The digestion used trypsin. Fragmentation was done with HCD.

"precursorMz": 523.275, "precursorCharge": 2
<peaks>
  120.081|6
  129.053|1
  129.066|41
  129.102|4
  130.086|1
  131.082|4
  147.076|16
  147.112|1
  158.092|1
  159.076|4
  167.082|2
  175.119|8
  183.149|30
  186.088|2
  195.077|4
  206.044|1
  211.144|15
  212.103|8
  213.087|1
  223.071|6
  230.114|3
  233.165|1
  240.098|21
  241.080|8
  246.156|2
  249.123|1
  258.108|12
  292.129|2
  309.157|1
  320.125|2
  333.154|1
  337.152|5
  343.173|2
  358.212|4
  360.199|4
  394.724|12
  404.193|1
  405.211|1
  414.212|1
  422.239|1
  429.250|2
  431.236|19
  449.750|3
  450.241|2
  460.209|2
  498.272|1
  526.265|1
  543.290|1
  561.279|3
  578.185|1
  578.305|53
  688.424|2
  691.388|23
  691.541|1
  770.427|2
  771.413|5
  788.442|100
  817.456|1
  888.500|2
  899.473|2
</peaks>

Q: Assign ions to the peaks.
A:
175.12,y1+
246.16,y2+
360.20,y3+
431.24,y4+
578.31,y5+
691.39,y6+
788.44,y7+
394.72,y7++
258.11,b2+
158.09,y1-NH3+
343.17,y3-NH3+
414.21,y4-NH3+
561.28,y5-NH3+
771.41,y7-NH3+
899.47,y8-NH3+
240.10,b2-H2O+
241.08,b2-NH3+
337.15,b3-H2O+
230.11,a2+
183.15,internal PL-CO
186.09,internal AN
211.14,internal PL
333.15,internal FAN
358.21,internal PLF
404.19,internal FANA
429.25,internal PLFA
543.29,internal PLFAN
120.08,imm(F)

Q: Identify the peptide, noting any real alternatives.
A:
* EQPLFANAR 99%